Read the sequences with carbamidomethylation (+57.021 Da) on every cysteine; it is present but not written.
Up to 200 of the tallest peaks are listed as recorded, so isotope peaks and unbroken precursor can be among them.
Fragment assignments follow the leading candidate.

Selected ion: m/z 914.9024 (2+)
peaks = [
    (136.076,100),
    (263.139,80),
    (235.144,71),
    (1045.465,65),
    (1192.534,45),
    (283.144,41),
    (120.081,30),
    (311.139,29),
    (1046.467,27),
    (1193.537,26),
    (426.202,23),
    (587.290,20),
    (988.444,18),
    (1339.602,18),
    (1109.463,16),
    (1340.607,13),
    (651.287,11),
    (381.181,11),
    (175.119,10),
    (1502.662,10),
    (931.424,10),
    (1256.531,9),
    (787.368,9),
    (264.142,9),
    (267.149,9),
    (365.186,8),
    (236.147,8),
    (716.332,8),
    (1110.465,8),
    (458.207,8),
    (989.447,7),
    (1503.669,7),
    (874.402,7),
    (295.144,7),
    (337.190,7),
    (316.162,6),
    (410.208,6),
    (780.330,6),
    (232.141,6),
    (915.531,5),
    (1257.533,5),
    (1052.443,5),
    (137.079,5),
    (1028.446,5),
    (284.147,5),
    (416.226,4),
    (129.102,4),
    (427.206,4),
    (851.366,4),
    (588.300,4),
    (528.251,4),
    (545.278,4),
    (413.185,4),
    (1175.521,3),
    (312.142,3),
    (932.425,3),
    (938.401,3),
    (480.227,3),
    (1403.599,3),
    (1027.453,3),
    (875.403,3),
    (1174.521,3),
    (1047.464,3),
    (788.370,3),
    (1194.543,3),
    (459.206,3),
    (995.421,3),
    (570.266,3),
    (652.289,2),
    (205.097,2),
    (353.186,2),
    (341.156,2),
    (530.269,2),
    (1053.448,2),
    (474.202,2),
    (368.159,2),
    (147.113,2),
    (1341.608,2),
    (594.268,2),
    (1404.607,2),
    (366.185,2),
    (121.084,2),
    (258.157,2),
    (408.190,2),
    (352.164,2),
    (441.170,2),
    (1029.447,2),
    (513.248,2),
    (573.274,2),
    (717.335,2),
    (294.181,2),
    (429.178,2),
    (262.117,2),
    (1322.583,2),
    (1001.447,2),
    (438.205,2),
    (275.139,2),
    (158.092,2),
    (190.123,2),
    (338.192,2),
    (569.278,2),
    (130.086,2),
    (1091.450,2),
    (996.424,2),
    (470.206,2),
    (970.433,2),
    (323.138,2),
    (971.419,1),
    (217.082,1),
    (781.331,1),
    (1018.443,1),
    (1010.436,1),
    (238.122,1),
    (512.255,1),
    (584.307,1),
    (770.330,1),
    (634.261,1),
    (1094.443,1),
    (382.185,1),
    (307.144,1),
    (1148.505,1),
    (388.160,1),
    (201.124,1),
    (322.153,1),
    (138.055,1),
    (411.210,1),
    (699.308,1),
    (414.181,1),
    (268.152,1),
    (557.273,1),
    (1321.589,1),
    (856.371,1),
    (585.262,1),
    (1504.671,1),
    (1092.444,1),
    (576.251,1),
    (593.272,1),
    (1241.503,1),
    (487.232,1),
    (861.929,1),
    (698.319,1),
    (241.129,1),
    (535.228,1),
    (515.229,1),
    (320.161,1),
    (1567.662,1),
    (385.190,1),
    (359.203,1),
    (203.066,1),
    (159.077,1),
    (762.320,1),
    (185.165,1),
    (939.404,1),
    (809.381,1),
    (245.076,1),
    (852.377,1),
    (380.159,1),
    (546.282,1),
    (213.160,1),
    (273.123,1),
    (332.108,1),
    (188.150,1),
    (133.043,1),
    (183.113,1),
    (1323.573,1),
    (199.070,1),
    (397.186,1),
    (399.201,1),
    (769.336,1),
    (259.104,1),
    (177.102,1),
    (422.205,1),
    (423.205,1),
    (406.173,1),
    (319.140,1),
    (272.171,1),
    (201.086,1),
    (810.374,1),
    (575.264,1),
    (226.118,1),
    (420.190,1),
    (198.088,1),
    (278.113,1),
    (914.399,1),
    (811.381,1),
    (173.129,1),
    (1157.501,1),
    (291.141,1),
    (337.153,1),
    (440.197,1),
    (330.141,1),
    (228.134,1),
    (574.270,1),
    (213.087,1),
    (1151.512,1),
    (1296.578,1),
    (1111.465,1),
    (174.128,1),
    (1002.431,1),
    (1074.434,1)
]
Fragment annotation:
- imm F, 120.081
- imm F M+1, 121.084
- imm Y, 136.076
- imm Y M+1, 137.079
- y1-NH3, 158.092
- internal-SA, 159.077
- y1, 175.119
- internal-FG-CO, 177.102
- internal-AE, 201.086
- internal-FG, 205.097
- a2, 235.144
- a2 M+1, 236.147
- y2-CH4SO, 258.157
- internal-GGGS, 259.104
- internal-FGG, 262.117
- b2, 263.139
- b2 M+1, 264.142
- internal-FF-CO, 267.149
- internal-FF-CO M+1, 268.152
- internal-YF-CO, 283.144
- internal-YF-CO M+1, 284.147
- internal-FF, 295.144
- internal-YF, 311.139
- internal-YF M+1, 312.142
- internal-FGGG, 319.140
- y2, 322.153
- internal-GNGT, 330.141
- internal-FFG, 352.164
- y3-CH4SO, 359.203
- y3-NH3, 406.173
- b3-H2O, 408.190
- internal-VYF, 410.208
- internal-VYF M+1, 411.210
- y4-CH4SO, 416.226
- b3, 426.202
- b3 M+1, 427.206
- internal-YFF, 458.207
- y4, 480.227
- internal-YFFG, 515.229
- y5-CH4SO, 530.269
- a4, 545.278
- a4 M+1, 546.282
- internal-VYFF, 557.273
- b4, 573.274
- y5-H2O, 576.251
- y6-CH4SO, 587.290
- y5, 594.268
- y6-NH3, 634.261
- y6, 651.287
- y6 M+1, 652.289
- y7-CH4SO, 716.332
- y7-CH4SO M+1, 717.335
- y7-H2O, 762.320
- y7, 780.330
- y7 M+1, 781.331
- y8-CH4SO, 787.368
- y8-CH4SO M+1, 788.370
- y8, 851.366
- y8 M+1, 852.377
- y9-CH4SO, 874.402
- y9-CH4SO M+1, 875.403
- y10-CH4SO, 931.424
- y10-CH4SO M+1, 932.425
- y9, 938.401
- y9 M+1, 939.404
- y11-CH4SO, 988.444
- y11-CH4SO M+1, 989.447
- y10, 995.421
- y10 M+1, 996.424
- y12-CH4SO, 1045.465
- y12-CH4SO M+1, 1046.467
- y12-CH4SO M+2, 1047.464
- y11, 1052.443
- y11 M+1, 1053.448
- y12-H2O, 1091.450
- y12-H2O M+1, 1092.444
- y12, 1109.463
- y12 M+1, 1110.465
- y12 M+2, 1111.465
- y13-CH4SO, 1192.534
- y13-CH4SO M+1, 1193.537
- y13-CH4SO M+2, 1194.543
- y13, 1256.531
- y13 M+1, 1257.533
- y14-CH4SO, 1339.602
- y14-CH4SO M+1, 1340.607
- y14-CH4SO M+2, 1341.608
- y14, 1403.599
- y14 M+1, 1404.607
- y15-CH4SO, 1502.662
- y15-CH4SO M+1, 1503.669
- y15-CH4SO M+2, 1504.671
Potential peptides: {"YVYFFGGGSAEGNGTM(+15.99)R": 0.99}
Mass error: +0.9 ppm
Source protein: Pyruvate, phosphate dikinase (ppdK, Q73MK7)
Observed mass: 1827.790 Da

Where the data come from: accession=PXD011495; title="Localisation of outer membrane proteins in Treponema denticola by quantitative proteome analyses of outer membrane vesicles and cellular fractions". The sample was obtained from Treponema denticola ATCC 35405. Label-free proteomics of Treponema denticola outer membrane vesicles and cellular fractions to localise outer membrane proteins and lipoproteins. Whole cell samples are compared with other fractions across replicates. Experimental condition: strain: ATCC 35405. Cleaved with trypsin. Run on Q Exactive.